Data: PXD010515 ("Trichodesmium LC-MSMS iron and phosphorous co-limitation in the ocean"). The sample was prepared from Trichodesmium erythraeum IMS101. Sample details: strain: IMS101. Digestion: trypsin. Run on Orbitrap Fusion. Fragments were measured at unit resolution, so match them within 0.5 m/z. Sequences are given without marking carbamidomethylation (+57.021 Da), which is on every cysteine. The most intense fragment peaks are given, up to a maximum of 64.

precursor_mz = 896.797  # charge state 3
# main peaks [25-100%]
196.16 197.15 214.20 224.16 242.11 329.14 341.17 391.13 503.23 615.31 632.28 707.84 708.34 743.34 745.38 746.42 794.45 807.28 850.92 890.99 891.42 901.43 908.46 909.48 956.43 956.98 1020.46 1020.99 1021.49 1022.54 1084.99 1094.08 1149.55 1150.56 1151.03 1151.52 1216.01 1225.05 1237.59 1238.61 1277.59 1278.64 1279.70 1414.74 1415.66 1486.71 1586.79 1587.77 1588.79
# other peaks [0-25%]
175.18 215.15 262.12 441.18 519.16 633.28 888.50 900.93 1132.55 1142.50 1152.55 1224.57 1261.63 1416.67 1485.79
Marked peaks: 175.18 y(1); 745.38 y(6); 908.46 y(7); 1021.49 y(8); 1149.55 y(9); 1277.59 y(10); 1414.74 y(11); 708.34 y(11)^2; 1485.79 y(12); 1586.79 y(13); 850.92 y(14)^2; 901.43 y(15)^2; 1151.03 y(19)^2; 1224.57 y(20)^2; 242.11 b(2); 888.50 b(7); 1132.55 y(9)-NH3; 224.16 b(2)-H2O; 214.20 a(2); 503.23 y(4) or b(4); 632.28 y(5) or b(5); 743.34 y(12)^2 or b(6)-NH3; 956.43 y(16)-NH3^2 or y(16)-H2O^2; 746.42 y(6)+i; 909.48 y(7)+i; 1022.54 y(8)+i
Call: QIFNEQQTITAHQQLYLESQLR (prob. 99%)
Bonds covered: 13 of 21
Protein: Phycobilisome linker polypeptide (Tery_2486, Q111Y0)